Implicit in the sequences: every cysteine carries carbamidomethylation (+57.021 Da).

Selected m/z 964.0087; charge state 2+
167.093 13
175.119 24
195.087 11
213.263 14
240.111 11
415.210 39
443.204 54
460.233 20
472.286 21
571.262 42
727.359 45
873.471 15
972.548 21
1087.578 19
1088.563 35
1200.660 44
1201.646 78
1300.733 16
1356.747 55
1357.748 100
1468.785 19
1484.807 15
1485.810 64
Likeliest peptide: FTGHQGVLDVTVSNPSIR [good, 90%]
Molecular formula: C84H135N25O27 | Monoisotopic mass: 1925.9959 Da | Mass error: +3.6 ppm | Intensity explained: 54% | Cleavages seen: 8 of 17 | Precursor neutral mass: 1926.003 Da
Annotation: {"175.119": "y1+", "472.286": "y4+", "873.471": "y8+", "972.548": "y9+", "1087.578": "y10+", "1200.660": "y11+", "1356.747": "y13+", "1484.807": "y14+", "443.204": "b4+", "571.262": "b5+", "727.359": "b7+", "415.210": "a4+", "167.093": "internal GH-CO", "195.087": "internal GH"}

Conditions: organism=Microbacterium sp. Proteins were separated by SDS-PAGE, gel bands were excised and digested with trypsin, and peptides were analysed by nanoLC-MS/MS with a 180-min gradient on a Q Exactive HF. Conditions of this sample: strain: HG3. Enzymatic digestion was performed using trypsin. The experiment used Q Exactive HF as its mass spectrometer.